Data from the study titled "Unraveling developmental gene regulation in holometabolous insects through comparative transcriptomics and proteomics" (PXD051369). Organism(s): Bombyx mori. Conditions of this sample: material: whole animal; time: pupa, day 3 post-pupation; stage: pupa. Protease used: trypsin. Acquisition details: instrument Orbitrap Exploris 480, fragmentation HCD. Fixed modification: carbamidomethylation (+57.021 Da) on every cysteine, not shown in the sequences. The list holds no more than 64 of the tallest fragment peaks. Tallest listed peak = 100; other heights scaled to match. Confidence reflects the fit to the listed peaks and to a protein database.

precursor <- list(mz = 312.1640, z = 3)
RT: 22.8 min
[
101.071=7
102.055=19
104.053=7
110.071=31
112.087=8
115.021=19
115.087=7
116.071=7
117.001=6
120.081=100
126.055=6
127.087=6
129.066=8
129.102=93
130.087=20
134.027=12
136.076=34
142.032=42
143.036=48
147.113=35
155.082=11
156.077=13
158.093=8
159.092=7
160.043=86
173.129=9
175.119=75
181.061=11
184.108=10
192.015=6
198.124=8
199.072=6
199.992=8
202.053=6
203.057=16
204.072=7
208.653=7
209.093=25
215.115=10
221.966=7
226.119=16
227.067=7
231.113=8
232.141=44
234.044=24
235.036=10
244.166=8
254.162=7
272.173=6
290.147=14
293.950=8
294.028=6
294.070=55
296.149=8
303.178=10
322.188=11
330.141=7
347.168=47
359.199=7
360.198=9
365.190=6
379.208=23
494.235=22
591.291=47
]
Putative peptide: TNKPFN(deam)GR
Certainty: 0.99
Modified residues: deamidation on N6
Chemical formula: C40H63N13O13
Calculated mass: 933.4668 Da
Precursor error: +3.6 ppm
Intensity explained: 31%
Bonds covered: 6 of 7
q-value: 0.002
Protein match: Cuticlin-1 (A0A8R1WID7)
Protein positions: 374-381
Protein's organism: Bombyx mori
Neutral mass: 933.470 Da
Stretches of unproven order: T1-N2
Explained peaks: y1 = 175.119; y2 = 232.141; y3 = 347.168; y4 = 494.235; y5 = 591.291; y5^2+ = 296.149; y6^2+ = 360.198; y1-NH3 = 158.093; y2-NH3 = 215.115; y3-NH3 = 330.141; b2-NH3 = 199.072; imm(R-NH3) = 112.087; imm(F) = 120.081